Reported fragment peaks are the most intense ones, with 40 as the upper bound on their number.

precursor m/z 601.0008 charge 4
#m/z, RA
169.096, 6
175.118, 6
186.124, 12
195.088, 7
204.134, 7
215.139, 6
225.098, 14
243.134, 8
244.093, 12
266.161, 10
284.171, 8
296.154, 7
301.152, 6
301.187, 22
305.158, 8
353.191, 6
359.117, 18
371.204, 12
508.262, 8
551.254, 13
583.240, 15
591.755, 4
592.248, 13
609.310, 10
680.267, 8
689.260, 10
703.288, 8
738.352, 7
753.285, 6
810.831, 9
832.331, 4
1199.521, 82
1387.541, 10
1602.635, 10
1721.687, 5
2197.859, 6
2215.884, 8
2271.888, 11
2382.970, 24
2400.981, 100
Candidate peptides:
#1 GKDSYETSQLDDQSAETHSHK and a calcium ion in place of two protons (+37.947 Da), position not fixed by the fragments (90%)
Measured neutral mass: 2399.974 Da
Matched peaks: 2400.98 p, 371.20 y(3), 186.12 b(2), 1602.64 y(14)-H2O, 689.26 b(12)^2+, 1387.54 y(12)-H2O, 266.16 y(2)-H2O, 609.31 y(5), 810.83 y(14)^2+, 703.29 y(12)^2+, 508.26 y(4), 305.16 y(5)^2+, 284.17 y(2), 2215.88 y(19), 738.35 y(6), 296.15 y(5)-H2O^2+, 169.10 b(2)-NH3, 353.19 y(3)-H2O, 301.15 b(3), 753.29 b(13)^2+, 2197.86 y(19)-H2O, 1721.69 y(15), 832.33 b(15)^2+

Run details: The material is from Homo sapiens. Recorded for this sample: material: cerebrospinal fluid. The peptides result from digestion with trypsin. For these measurements the instrument was Q Exactive. Processing: isotope clusters collapsed and converted to charge 1; other peaks left as measured.